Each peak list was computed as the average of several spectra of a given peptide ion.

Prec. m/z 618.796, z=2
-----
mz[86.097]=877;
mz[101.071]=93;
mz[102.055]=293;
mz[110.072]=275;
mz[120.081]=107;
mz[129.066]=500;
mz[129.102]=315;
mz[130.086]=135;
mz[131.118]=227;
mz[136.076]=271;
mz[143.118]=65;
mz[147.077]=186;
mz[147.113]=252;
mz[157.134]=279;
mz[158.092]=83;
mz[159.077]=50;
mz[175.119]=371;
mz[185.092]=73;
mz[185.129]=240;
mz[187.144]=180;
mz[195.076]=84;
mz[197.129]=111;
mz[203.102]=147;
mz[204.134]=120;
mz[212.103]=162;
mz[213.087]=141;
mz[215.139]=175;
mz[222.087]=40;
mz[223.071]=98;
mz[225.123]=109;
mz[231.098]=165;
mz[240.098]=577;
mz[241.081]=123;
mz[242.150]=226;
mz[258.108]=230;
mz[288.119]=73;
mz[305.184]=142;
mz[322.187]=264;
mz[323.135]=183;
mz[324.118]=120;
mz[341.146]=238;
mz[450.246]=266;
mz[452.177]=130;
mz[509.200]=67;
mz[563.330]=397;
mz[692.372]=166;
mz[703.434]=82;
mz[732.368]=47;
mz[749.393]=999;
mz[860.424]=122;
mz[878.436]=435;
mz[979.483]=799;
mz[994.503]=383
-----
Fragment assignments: 175.12 (y1 +R), 322.19 (y2 +F), 450.25 (y3 +Q), 563.33 (y4 +L), 692.37 (y5 +E), 749.39 (y6 +G), 878.44 (y7 +E), 979.48 (y8 +T), 258.11 (b2 +EQ), 158.09 (y1-NH3), 732.37 (y6-NH3), 860.42 (y7-H2O), 240.10 (b2-H2O), 241.08 (b2-NH3), 341.15 (b3-H2O), 102.06 (a1), 203.10 (internal TE-CO), 213.09 (internal TE-H2O), 231.10 (internal TE), 242.15 (internal LQ), 288.12 (internal TEG), 86.10 (imm. L/I), 101.07 (imm. Q), 120.08 (imm. F)
Best hit: EQTEGELQFR
Conf.: firm, 99%
Molecular formula: C52H81N15O20; Bonds covered: 8 of 9; Source protein: Type I restriction enzyme EcoKI endonuclease subunit (hsdR, P08956); Position in protein: 585-594; Order not shown by the fragments: E1-Q2

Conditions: Sampled organism(s): Escherichia coli. Fragmentation: HCD.